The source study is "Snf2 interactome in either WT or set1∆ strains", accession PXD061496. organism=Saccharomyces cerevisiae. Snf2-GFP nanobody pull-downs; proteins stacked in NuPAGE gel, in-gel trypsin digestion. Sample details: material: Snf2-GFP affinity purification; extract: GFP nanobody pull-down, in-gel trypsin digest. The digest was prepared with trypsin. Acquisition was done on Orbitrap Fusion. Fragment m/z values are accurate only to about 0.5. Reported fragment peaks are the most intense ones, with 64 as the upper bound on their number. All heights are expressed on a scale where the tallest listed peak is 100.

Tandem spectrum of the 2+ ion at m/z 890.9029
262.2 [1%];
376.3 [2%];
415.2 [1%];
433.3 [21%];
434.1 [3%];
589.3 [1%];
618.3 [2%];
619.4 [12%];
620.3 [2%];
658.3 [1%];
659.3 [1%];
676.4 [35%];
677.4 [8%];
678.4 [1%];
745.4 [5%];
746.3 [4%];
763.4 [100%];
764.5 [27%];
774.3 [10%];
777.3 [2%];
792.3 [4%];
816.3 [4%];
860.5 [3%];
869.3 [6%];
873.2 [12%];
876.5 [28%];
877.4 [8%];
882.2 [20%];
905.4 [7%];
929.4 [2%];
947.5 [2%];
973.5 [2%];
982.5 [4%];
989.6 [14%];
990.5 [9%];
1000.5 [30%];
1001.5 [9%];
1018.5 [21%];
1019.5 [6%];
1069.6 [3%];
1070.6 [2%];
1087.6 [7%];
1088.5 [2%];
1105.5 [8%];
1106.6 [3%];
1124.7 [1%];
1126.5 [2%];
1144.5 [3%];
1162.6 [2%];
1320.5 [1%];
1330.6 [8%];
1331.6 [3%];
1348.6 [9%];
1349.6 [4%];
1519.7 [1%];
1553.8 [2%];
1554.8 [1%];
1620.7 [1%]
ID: DGNYVKPSQDNVDSKD (90%)
Elemental formula: C73H113N21O31 | Mass error: +0.1 ppm | Backbone bonds with an ion: 3 of 15 | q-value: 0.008 | Source protein: Transcriptional repressor OPI1 (OPI1, P21957) | Location: 389-404 | Measured neutral mass: 1779.791 Da
Fragment annotation:
y2	262.2
b4-NH3	433.3
b4-NH3 isotope	434.1
y6 or b6	677.4
b7	774.3
y7	792.3
prec-H2O++	882.2
b9	989.6
b9 isotope	990.5
b14	1519.7